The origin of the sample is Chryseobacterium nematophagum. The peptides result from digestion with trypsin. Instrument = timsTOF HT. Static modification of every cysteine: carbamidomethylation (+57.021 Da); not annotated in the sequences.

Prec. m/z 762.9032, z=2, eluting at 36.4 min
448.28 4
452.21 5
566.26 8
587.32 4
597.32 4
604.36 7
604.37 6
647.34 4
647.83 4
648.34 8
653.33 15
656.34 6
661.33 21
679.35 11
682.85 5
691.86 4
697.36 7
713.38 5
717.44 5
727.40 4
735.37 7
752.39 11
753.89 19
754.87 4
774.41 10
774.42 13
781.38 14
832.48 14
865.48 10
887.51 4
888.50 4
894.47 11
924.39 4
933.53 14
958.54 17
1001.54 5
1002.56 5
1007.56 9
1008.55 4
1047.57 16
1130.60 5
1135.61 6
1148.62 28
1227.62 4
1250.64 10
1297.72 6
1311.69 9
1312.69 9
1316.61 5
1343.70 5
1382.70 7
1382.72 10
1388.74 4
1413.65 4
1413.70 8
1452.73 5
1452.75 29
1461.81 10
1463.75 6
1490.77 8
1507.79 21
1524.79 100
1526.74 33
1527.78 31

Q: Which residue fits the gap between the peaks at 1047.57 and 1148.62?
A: Delta = 101.05; match: threonine (T) (residue mass 101.05).

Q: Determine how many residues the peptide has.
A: Residues: 15.

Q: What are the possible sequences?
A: AAAYTNTDLGVLSTK - 0.99

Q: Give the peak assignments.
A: [(1524.79, "precursor"), (1148.62, "y11"), (753.89, "precursor-18^2"), (1047.57, "y10"), (832.48, "y8"), (933.53, "y9"), (1382.72, "y13"), (1312.69, "y12 iso1"), (1311.69, "y12"), (604.37, "y6"), (656.34, "y12^2"), (1130.60, "y11-18"), (647.34, "y12-18^2"), (448.28, "y4"), (691.86, "y13^2"), (647.83, "y12-17^2")]